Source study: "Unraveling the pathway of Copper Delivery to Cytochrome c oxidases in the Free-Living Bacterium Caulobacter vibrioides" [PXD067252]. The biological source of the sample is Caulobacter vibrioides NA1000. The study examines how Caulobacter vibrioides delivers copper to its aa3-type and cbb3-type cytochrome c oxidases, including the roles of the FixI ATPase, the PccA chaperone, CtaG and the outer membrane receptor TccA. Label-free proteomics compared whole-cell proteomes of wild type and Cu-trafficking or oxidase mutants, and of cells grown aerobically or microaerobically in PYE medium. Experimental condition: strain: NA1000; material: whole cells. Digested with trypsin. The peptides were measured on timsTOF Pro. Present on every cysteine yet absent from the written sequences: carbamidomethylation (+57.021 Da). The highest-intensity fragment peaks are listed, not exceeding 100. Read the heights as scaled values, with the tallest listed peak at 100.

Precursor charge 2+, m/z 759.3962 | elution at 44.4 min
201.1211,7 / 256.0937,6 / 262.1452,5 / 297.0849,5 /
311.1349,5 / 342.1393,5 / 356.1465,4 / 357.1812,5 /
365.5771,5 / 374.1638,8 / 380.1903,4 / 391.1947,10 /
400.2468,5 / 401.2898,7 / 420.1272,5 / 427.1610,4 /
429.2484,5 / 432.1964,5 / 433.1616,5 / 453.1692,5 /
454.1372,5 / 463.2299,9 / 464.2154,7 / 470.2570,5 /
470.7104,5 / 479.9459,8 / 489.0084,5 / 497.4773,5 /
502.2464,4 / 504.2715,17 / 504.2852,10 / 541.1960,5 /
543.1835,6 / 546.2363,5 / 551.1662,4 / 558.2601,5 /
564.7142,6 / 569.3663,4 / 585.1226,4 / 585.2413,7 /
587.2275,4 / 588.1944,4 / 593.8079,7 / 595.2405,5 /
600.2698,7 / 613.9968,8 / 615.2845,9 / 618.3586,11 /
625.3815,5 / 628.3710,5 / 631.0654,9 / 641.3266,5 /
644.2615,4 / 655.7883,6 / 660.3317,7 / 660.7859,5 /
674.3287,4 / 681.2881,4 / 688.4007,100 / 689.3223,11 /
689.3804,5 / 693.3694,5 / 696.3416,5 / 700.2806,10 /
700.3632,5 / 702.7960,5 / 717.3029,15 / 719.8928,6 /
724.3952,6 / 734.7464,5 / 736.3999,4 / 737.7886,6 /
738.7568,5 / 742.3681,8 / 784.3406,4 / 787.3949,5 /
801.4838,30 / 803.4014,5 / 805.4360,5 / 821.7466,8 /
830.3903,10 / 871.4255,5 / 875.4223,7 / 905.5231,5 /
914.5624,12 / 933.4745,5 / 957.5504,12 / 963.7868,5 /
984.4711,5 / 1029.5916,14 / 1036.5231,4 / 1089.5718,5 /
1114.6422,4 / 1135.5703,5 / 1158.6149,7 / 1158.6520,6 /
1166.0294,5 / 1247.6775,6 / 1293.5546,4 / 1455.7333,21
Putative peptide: GNTSEN(deam)LIALLESR
Match confidence: secure, 98%
Alternative assignments: none
Modified residues: deamidation on N6; Formula: C63H108N18O25; Theoretical neutral mass: 1516.7733 Da; Precursor error: +3.0 ppm; Backbone bonds with an ion: 7 of 13; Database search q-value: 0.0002; Protein: Small ribosomal subunit protein uS4 (rpsD, B8H053)
Peak identities: b3-17 at 256.0937, b4-18 at 342.1393, y3-17 at 374.1638, y3 at 391.1947, y4 at 504.2715, y6 at 688.4007, b7-17 at 700.2806, b7 at 717.3029, y7 at 801.4838, b8 at 830.3903, y8 at 914.5624, y9 at 1029.5916, y10 at 1158.6520